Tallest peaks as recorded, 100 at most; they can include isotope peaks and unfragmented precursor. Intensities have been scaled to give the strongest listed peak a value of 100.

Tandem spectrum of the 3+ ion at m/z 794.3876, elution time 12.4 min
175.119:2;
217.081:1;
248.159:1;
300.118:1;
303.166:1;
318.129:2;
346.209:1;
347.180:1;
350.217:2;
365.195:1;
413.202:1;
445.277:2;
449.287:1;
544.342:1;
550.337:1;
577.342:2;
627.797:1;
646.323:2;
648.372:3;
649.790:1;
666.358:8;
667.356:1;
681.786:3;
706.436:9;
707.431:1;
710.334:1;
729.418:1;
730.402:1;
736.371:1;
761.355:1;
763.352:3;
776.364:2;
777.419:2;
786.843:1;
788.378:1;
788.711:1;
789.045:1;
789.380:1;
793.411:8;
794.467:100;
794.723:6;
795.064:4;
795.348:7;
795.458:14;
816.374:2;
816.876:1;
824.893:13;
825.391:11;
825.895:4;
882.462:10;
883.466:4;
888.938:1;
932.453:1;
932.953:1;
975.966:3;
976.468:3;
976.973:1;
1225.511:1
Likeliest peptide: TDTISSKPPAEKNNHDGNSVNR
Reliability: very strong, 99%
Mods: none
Molecular formula: C96H157N33O38
Calculated monoisotopic mass: 2380.1367 Da
Error: +1.8 ppm
Matched intensity: 22%
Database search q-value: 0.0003
Protein's organism: Nasonia vitripennis
Observed mass: 2380.141 Da
Ion assignments: y15^2+ (824.89); y15^2+ M+1 (825.39); y15^2+ M+2 (825.90); y18^2+ M+1 (976.47); y18^2+ (975.97); y1 (175.12); y6 (646.32); y14^2+ (776.36); b3 (318.13); y15-NH3^2+ (816.37); y16^2+ (888.94); b3-H2O (300.12); internal SSK (303.17); y17^2+ (932.45); precursor-H2O^3+ M+1 (788.71); precursor-H2O^3+ M+2 (789.05); y15-NH3^2+ M+1 (816.88); precursor-H2O^3+ M+3 (789.38); y18^2+ M+2 (976.97); y7 (761.36); y17^2+ M+1 (932.95); precursor-H2O^3+ (788.38); b2 (217.08); b4-H2O (413.20); y11^2+ (627.80)

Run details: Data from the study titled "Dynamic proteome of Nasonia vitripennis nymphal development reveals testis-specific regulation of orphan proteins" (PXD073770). Species of origin: Nasonia vitripennis. Protein cleavage by trypsin. Run on Q Exactive HF.